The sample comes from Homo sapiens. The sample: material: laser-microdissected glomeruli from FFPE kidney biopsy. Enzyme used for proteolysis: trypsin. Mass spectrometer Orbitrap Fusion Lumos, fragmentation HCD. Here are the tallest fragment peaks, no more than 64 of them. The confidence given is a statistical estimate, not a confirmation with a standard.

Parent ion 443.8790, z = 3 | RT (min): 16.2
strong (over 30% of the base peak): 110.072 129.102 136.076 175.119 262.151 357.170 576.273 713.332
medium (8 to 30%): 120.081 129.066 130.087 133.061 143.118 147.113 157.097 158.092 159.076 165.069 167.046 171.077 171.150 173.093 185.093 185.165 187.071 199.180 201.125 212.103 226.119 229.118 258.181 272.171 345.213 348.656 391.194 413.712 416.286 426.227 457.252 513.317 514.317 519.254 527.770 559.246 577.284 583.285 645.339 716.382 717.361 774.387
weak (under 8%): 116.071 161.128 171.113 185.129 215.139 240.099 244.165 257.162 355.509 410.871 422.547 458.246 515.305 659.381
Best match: M[+15.9949]QDLIHGQESR (confidence 0.99)
Elemental formula: C53H88N18O20S
Bond coverage: 8 of 10
From protein: Nuclear receptor-interacting protein 2 (NRIP2, Q9BQI9)
Order not fixed by the main ion series: M1-Q2, D3-L4
Peaks accounted for: 110.072 = immonium H, 158.092 = y_1-NH3, 175.119 = y_1, 201.125 = int(DL-CO), 212.103 = b_2-CH4SO, 229.118 = int(DL), 262.151 = y_2, 348.656 = y_6-NH3++, 357.170 = y_6++, 391.194 = y_3, 413.712 = y_7++, 422.547 = precursor-CH4SO+++, 519.254 = y_4, 527.770 = y_9++, 559.246 = y_5-NH3, 576.273 = y_5, 583.285 = y_10-NH3++, 713.332 = y_6